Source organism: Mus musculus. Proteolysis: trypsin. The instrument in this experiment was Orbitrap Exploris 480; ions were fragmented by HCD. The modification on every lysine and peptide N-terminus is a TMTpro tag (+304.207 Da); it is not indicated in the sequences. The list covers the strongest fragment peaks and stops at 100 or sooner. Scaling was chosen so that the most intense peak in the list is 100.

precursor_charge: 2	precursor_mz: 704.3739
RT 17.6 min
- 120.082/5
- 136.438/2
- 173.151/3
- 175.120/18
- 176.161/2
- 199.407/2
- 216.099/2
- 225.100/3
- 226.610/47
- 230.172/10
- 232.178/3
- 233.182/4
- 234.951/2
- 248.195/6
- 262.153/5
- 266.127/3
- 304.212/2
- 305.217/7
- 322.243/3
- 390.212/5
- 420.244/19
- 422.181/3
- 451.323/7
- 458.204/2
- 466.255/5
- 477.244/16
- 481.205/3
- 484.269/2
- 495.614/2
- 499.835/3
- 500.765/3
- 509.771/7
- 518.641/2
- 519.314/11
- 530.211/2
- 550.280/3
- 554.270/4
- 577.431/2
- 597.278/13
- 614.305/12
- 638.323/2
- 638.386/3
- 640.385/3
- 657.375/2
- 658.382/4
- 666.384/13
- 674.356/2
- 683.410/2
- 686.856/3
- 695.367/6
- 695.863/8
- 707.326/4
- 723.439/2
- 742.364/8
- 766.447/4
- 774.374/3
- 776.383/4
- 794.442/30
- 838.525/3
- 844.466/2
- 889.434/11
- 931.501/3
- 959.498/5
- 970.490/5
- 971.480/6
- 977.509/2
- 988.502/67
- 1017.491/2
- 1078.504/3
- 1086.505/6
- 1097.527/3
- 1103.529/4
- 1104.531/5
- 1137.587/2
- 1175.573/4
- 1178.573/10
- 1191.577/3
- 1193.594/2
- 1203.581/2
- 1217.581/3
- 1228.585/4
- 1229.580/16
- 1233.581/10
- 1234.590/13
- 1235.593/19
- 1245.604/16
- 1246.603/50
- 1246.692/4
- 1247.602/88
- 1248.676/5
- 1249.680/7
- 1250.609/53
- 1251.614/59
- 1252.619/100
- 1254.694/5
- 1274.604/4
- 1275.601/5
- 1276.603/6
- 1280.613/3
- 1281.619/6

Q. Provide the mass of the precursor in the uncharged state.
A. Result 1406.733 Da; calc: (m/z − 1.00728) × 2.

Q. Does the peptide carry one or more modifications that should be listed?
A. The answer is no.

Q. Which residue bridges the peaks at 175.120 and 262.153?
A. The peaks are 87.033 apart, matching serine (S) with residue mass 87.032.

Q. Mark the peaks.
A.
  120.08 imm(F)
  175.12 y1
  262.15 y2
  305.22 whole tag
  390.21 y3
  420.24 b1
  466.26 b5++
  477.24 y4
  500.77 b6-H2O++
  509.77 b6++
  519.31 b2
  597.28 y5-NH3
  614.31 y5
  638.39 a3
  666.38 b3
  695.37 precursor-H2O++
  695.86 precursor-NH3++
  742.36 y6
  766.45 a4
  794.44 b4
  889.43 y7
  931.50 b5
  970.49 y8-H2O
  971.48 y8-NH3
  988.50 y8

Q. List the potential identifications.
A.
  DVFQHSQSR (confidence 99%)

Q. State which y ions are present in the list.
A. y1, y2, y3, y4, y5, y6, y7 and y8.

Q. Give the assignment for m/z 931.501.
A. Ion b5 is the peak at m/z 931.501: the first 5 residues (DVFQH), charge 1+.